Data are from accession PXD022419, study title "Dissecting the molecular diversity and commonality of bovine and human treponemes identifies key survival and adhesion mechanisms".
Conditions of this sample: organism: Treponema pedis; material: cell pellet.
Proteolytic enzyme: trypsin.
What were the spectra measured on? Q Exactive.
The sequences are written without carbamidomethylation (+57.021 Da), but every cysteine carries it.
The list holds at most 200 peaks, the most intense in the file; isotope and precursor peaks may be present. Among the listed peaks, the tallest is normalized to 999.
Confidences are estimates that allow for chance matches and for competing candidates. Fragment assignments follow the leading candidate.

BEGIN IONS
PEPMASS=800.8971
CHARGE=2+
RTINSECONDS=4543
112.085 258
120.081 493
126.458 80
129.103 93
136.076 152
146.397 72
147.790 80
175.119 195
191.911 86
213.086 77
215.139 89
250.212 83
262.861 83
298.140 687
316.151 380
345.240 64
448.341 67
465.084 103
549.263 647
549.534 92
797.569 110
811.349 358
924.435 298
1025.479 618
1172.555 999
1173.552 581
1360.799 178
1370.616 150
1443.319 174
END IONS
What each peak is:
immonium R-NH3: 112.085
immonium F: 120.081
y1: 175.119
int. TL: 215.139
b3-H2O: 298.140
b3: 316.151
y5: 549.263
y7: 811.349
y8: 924.435
y9: 1025.479
y10: 1172.555
y10 13C: 1173.552
Candidates, best first:
#1 DSLIFTLFDASSER: confident, 99%
Mods: none; Formula: C71H109N17O25; Calculated mass: 1599.7781 Da; Precursor error: +1.0 ppm; Backbone bonds with an ion: 7 of 13; Neutral mass: 1599.780 Da; Order not fixed by the main ion series: D1-L3, F8-D9, A10-E13